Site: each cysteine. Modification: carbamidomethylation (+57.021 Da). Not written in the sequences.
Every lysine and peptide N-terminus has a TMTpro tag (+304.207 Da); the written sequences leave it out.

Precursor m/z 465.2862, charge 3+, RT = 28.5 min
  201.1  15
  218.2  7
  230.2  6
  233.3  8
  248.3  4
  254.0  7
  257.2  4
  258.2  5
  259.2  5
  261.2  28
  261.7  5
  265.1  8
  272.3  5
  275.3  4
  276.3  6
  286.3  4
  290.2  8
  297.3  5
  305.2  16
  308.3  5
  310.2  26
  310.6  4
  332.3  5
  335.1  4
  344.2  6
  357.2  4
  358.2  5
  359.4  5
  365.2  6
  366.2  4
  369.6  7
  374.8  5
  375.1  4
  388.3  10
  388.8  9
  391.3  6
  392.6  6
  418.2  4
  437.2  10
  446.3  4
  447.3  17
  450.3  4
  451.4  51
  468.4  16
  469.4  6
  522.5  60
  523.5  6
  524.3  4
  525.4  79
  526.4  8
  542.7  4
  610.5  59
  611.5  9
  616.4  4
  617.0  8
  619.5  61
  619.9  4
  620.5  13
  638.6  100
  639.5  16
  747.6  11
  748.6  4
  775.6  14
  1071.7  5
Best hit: YGIHPAK
P(correct): 99%
Chemical formula: C53[13C]14H106N12[15N]4O15
Calculated monoisotopic mass: 1392.8375 Da
Explained intensity: 58%
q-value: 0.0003
Species: Homo sapiens
Precursor neutral mass: 1392.837 Da
Assigned peaks: 638.6 (b3); 525.4 (b2); 619.5 (y3); 522.5 (y2); 610.5 (a3); 451.4 (y1); 639.5 (b3 M+1); 468.4 (b1); 775.6 (b4); 437.2 (b5++); 388.3 (b4++); 526.4 (b2 M+1); 523.5 (y2 M+1); 469.4 (b1 M+1)

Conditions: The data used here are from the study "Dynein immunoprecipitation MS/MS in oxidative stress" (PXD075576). Material from Homo sapiens was analysed. Digestion: trypsin. Peptides were fragmented with HCD and the spectra were recorded on Orbitrap Eclipse. Fragment tolerance: 0.5 m/z.